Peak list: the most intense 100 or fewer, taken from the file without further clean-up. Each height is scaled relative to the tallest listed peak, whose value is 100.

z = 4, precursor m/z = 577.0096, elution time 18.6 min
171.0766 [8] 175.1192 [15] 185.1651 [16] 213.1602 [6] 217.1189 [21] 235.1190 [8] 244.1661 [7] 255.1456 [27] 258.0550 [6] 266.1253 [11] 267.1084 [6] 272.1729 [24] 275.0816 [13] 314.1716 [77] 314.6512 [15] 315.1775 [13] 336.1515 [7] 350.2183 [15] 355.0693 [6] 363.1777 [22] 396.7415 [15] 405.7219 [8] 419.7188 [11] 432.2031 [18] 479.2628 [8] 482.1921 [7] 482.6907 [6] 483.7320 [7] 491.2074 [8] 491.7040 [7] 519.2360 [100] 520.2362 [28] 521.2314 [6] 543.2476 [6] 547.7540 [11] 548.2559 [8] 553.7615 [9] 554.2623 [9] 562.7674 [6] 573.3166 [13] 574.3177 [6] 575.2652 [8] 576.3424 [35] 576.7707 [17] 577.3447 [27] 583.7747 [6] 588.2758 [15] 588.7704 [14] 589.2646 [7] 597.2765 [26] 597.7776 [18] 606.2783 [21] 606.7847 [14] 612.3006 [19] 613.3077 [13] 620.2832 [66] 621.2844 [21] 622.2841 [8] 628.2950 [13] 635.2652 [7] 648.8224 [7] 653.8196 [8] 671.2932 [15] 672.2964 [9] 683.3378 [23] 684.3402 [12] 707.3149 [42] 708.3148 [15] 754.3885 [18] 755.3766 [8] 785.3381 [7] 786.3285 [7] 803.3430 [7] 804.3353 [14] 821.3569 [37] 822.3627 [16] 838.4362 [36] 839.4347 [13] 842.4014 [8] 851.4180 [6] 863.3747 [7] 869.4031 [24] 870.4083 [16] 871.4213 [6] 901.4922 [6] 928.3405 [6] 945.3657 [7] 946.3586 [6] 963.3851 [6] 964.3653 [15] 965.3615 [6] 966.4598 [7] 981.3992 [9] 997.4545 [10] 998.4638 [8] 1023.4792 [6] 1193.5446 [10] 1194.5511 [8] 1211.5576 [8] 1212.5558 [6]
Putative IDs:
- VLHEKEDDGTSIC(+57.02)NSTSC(+57.02)PR, probability 0.99
Mods: carbamidomethylation on C13 and carbamidomethylation on C18 | Formula: C91H149N29O37S2 | Precursor error: -0.8 ppm | Matched intensity: 49% | Bond coverage: 16 of 19 | Neutral mass: 2304.009 Da
Assignments: 175.1192 -> y1, 272.1729 -> y2, 432.2031 -> y3, 519.2360 -> y4, 620.2832 -> y5, 707.3149 -> y6, 821.3569 -> y7, 981.3992 -> y8, 213.1602 -> b2, 350.2183 -> b3, 479.2628 -> b4, 851.4180 -> b7, 966.4598 -> b8, 483.7320 -> b8++, 1023.4792 -> b9, 562.7674 -> b10++, 1211.5576 -> b11, 606.2783 -> b11++, 255.1456 -> y2-NH3, 803.3430 -> y7-H2O, 804.3353 -> y7-NH3, 963.3851 -> y8-H2O, 964.3653 -> y8-NH3, 482.1921 -> y8-H2O++, 553.7615 -> b10-H2O++, 1193.5446 -> b11-H2O, 597.2765 -> b11-H2O++, 653.8196 -> b12-H2O++, 185.1651 -> a2, 267.1084 -> internal HE, 275.0816 -> internal C(+57.02)N, 482.6907 -> y8-H2O++ iso1, 520.2362 -> y4 iso1, 554.2623 -> b10-H2O++ iso1, 597.7776 -> b11-H2O++ iso1, 606.7847 -> b11++ iso1, 621.2844 -> y5 iso1, 622.2841 -> y5 iso2, 708.3148 -> y6 iso1, 822.3627 -> y7 iso1, 965.3615 -> y8-NH3 iso1, 1194.5511 -> b11-H2O iso1, 1212.5558 -> b11 iso1

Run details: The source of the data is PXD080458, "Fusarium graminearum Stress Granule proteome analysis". The sample was sourced from Fusarium graminearum. Sample details: extract: stress granule-enriched fraction. Digestion protease: trypsin. Instrument used: Q Exactive.